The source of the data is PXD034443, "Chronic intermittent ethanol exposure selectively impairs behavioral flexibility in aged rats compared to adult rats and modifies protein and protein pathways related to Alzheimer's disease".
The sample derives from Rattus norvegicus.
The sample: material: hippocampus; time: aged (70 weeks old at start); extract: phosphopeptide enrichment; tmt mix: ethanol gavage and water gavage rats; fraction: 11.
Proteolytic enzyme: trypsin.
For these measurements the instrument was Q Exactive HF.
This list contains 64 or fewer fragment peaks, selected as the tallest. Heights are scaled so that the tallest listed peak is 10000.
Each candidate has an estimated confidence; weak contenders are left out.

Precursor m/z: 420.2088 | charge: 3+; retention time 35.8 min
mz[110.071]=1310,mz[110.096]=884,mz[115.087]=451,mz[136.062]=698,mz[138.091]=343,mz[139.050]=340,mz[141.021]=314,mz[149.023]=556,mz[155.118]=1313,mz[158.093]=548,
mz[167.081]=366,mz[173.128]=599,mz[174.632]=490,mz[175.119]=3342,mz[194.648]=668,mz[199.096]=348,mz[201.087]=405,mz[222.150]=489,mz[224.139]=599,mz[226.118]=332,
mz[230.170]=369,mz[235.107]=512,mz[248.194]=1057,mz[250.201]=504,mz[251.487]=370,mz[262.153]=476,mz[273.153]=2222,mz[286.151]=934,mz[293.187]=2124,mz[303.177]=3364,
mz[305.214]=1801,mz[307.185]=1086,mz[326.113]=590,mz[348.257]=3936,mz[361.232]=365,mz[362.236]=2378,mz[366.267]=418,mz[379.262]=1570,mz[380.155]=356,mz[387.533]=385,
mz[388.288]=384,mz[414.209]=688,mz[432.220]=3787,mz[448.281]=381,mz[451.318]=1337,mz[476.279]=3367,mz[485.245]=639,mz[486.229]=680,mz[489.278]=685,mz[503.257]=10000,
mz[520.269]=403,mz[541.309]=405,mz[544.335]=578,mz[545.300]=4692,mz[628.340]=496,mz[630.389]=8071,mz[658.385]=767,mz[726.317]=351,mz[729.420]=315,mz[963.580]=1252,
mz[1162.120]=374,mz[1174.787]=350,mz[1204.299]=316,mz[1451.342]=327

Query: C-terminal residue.
Arginine [R].

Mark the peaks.
y1 +R	175.119
y2 +Q	303.177
y3 +E	432.220
y4 +A	503.257
b1 +[+304.2071]-G	362.236
b2 +N	476.279
y1-NH3	158.093
y2-NH3	286.151
y4-H2O	485.245
y4-NH3	486.229
b3-H3PO4	545.300
b4-H3PO4	658.385
b5-H3PO4	729.420
a2	448.281
precursor-H2O+++	414.209
int(AE)	201.087
whole tag	305.214

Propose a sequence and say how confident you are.
[+304.2071]-GNS[+79.9663]LAEQR (near certain)